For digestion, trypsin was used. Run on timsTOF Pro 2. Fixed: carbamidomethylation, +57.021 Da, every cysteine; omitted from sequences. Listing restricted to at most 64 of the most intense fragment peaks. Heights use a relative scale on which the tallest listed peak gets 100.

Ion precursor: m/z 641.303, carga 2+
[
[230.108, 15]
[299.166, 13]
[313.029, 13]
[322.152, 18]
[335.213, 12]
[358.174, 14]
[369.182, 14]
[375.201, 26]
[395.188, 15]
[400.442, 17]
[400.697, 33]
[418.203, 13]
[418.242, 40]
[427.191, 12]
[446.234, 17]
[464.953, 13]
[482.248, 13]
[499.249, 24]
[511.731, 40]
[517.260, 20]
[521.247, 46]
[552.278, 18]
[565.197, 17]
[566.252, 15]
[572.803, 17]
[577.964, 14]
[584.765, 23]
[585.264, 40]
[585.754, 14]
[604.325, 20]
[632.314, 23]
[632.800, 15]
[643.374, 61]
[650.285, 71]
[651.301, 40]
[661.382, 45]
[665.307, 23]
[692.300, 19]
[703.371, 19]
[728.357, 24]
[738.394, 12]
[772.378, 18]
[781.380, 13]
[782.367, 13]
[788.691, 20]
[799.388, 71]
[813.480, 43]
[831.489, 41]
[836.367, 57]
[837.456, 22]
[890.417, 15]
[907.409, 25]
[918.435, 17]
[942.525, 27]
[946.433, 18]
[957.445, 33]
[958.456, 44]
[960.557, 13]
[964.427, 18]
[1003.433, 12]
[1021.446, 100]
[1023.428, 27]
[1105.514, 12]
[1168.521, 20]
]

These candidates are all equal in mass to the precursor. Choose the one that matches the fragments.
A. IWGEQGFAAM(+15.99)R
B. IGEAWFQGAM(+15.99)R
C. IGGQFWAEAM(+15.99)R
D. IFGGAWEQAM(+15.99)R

D (IFGGAWEQAM(+15.99)R). Compare the matched b and y ions: 3 for A, 3 for B, 3 for C and 12 for D.

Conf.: firm, 99%
Annotation: 1021.45: y9; 650.29: y5; 836.37: y6; 521.25: y4; 418.24: a5; 957.45: y9-CH4SO; 375.20: b4; 907.41: y7; 584.77: y10 2+; 632.31: b6; 1168.52: y10; 322.15: y2; 964.43: y8; 446.23: b5; 632.80: precursor-NH3 2+; 1003.43: y9-H2O
Looks chimeric with: TQSISPNAYQGLGVSGLTK (3+), giving 517.26: b5; 661.38: y7; 728.36: b7; 799.39: b8; 831.49: y9